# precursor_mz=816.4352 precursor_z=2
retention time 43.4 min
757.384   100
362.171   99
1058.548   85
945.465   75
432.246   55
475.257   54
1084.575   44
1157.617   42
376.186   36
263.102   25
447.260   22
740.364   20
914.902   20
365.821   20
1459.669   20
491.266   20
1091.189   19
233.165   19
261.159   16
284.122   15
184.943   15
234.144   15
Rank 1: VDFIVLSTPNNPTSK 0.99
Monoisotopic mass: 1630.8566 Da
Precursor error: -0.5 ppm
Explained intensity: 79%
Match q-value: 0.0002
Species: Chlorobaculum tepidum
Annotated peaks: 233.17 int. FI-CO | 234.14 y(2) | 261.16 int. FI | 263.10 int. DF | 362.17 b(3) | 376.19 int. DFI | 432.25 y(4) | 447.26 a(4) | 475.26 b(4) | 740.36 y(7)-NH3 | 757.38 y(7) | 945.47 y(9) | 1058.55 y(10) | 1157.62 y(11)

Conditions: The sample originates from Chlorobaculum tepidum TLS. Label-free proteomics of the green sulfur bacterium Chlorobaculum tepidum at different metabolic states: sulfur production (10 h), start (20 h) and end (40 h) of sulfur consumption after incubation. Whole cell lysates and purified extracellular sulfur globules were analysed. Sample conditions: material: extracellular sulfur globules; time: 20 hours post incubation. Digest: trypsin. Acquired with HCD fragmentation.